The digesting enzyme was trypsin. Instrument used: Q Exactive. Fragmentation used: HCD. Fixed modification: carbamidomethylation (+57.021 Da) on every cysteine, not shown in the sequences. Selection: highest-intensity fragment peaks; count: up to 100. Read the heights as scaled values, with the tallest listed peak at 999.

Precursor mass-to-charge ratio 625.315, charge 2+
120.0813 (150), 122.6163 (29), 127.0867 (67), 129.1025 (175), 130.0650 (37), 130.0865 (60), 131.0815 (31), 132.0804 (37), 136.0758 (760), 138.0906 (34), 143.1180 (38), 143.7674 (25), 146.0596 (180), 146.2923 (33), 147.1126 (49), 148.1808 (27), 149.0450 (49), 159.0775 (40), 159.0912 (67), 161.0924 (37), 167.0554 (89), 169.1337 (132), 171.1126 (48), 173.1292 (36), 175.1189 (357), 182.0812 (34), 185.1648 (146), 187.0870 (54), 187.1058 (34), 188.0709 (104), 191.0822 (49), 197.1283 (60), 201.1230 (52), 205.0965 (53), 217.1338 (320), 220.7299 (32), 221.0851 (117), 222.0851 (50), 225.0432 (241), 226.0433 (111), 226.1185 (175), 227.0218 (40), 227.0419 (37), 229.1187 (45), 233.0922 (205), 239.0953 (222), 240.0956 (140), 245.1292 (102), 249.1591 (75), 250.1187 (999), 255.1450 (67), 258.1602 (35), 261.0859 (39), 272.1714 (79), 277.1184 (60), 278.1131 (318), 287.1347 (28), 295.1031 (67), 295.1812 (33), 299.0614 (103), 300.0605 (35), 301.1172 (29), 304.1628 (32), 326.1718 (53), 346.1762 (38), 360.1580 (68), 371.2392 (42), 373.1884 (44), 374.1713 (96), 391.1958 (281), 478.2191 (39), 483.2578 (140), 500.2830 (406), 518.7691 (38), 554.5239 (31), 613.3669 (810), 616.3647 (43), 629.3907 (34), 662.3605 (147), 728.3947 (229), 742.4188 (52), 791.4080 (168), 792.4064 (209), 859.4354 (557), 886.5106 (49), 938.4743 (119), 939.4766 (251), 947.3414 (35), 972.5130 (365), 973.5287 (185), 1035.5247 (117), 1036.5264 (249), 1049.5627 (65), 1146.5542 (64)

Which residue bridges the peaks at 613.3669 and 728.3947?
The residue matching the gap of 115.0278 is aspartate (D), residue mass 115.0269.

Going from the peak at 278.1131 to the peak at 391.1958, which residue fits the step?
The separation is 113.0827, consistent with leucine or isoleucine (L/I) at residue mass 113.0841.

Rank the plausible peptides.
NYIMDIPVER, 99%

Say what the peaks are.
136.08 Y immonium, 169.13 internal PV-CO, 175.12 y1, 197.13 internal PV, 201.12 internal DI-CO, 229.12 internal DI, 250.12 a2, 261.09 b2-NH3, 278.11 b2, 287.13 y2-NH3, 304.16 y2, 326.17 internal DIP, 360.16 internal IMD, 373.19 b3-H2O, 374.17 b3-NH3, 391.20 b3, 483.26 y4-NH3, 500.28 y4, 613.37 y5, 728.39 y6, 859.44 y7, 972.51 y8

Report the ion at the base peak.
The peak at m/z 250.1187 is a2: the first 2 residues (NY), charge 1+, minus CO.

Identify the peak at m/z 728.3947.
The signal at m/z 728.3947 is annotated y6: the last 6 residues (DIPVER), charge 1+.